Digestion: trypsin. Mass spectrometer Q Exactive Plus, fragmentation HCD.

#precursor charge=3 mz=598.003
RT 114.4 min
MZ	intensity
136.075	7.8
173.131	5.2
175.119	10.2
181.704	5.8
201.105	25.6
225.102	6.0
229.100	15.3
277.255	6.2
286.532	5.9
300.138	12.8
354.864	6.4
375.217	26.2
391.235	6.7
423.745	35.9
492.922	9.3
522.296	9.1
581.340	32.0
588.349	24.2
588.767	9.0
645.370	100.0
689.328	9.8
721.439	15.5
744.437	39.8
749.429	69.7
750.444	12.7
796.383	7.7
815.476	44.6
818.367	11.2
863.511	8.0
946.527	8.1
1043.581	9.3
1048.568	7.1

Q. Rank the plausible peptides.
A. {"DRLPVPAPMAVGAIQTR": 0.99}

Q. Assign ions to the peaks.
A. 175.119: y1+, 201.105: int PM-CO, 229.100: int PM, 300.138: int APM, 375.217: b7++, 423.745: b8++, 522.296: y10++, 581.340: b5+, 588.349: y5+, 645.370: y6+, 721.439: a7+, 744.437: y7+, 749.429: b7+, 815.476: y8+, 946.527: y9+, 1043.581: y10+, 1048.568: b10+

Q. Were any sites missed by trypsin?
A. After R2; 1 in total.

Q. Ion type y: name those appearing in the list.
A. y1, y5, y6, y7, y8, y9 and y10.

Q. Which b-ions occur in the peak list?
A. b5, b7, b8 and b10.

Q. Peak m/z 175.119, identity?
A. m/z 175.119 represents y1+, namely the last residue (R), charge 1+.